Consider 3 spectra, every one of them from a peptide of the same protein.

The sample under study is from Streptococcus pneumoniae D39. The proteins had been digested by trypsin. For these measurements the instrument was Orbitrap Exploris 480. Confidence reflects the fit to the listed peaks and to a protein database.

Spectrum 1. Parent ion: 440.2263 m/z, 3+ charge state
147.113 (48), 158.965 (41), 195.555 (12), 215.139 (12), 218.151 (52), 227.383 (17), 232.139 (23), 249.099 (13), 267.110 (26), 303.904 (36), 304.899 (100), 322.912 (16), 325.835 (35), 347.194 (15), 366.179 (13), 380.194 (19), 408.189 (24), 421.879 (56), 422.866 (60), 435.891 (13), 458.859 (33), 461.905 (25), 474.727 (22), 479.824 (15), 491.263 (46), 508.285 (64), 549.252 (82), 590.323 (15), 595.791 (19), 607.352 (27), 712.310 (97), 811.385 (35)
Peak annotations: 147.113 y1; 218.151 y2; 249.099 internal EH-H2O; 267.110 internal EH; 347.194 y3; 366.179 internal EHV; 380.194 internal IEH; 474.727 y8++; 491.263 b4-NH3; 508.285 b4; 549.252 y5; 595.791 y10++; 607.352 b5; 712.310 y6; 811.385 y7
Peptide: KIEHVYSDEAK, 0.99

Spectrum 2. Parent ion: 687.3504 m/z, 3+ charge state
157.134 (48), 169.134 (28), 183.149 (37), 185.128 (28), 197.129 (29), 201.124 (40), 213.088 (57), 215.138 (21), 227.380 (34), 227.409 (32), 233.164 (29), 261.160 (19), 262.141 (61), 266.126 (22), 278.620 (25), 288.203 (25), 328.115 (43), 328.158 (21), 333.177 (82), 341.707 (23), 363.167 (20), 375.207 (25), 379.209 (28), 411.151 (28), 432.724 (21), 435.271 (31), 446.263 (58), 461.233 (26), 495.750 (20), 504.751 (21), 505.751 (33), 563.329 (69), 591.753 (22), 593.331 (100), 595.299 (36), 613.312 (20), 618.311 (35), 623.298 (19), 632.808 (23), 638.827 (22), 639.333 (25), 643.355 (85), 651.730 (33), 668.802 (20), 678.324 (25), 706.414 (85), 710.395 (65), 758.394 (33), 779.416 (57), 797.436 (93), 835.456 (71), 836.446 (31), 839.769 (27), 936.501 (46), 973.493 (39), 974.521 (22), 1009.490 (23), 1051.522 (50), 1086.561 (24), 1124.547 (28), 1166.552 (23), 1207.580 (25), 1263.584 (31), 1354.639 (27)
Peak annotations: 157.134 a2; 185.128 b2; 213.088 internal PD; 233.164 internal LF-CO; 261.160 internal LF; 262.141 y2; 266.126 internal HQ; 328.115 internal PDD; 333.177 y3; 363.167 internal QFS; 379.209 internal IHQ; 435.271 b4; 446.263 y4; 563.329 b5; 593.331 y5; 623.298 y11-H2O++; 668.802 b12-H2O++; 706.414 y6; 710.395 b6; 779.416 b7-H2O; 797.436 b7; 835.456 y7; 936.501 y8; 1009.490 b9; 1051.522 y9; 1124.547 b10; 1166.552 y10; 1207.580 b11-H2O; 1354.639 b12
Peptide: AIIHQFSPDDTELFLADK, 0.99

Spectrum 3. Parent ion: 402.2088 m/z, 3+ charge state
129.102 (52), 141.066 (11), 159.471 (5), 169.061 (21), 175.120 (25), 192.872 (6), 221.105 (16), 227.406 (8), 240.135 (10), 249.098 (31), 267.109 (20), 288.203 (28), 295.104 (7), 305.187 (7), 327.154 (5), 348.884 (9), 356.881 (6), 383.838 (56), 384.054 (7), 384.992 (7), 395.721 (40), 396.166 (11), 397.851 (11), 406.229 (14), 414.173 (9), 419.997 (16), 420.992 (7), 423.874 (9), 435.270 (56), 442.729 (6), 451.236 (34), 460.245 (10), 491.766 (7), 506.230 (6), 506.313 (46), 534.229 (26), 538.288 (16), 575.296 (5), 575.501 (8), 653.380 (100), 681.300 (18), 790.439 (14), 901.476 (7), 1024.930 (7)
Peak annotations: 169.061 b2-H2O; 175.120 y1; 249.098 internal EH-H2O; 267.109 internal EH; 288.203 y2; 395.721 y6++; 435.270 y3; 451.236 y7-H2O++; 460.245 y7++; 506.313 y4; 534.229 b5-H2O; 538.288 y9++; 653.380 y5; 681.300 b6-H2O; 790.439 y6; 901.476 y7-H2O
Peptide: EGVEHFAFLR, 0.99

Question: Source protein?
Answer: Nucleoid-associated bacterial family protein (SPD_0911, A0A0H2ZMU3).

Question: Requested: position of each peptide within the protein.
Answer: AIIHQFSPDDTELFLADK (19-36), KIEHVYSDEAK (51-61), EGVEHFAFLR (113-122).

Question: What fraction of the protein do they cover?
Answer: 12% coverage, from 39 of 335 residues.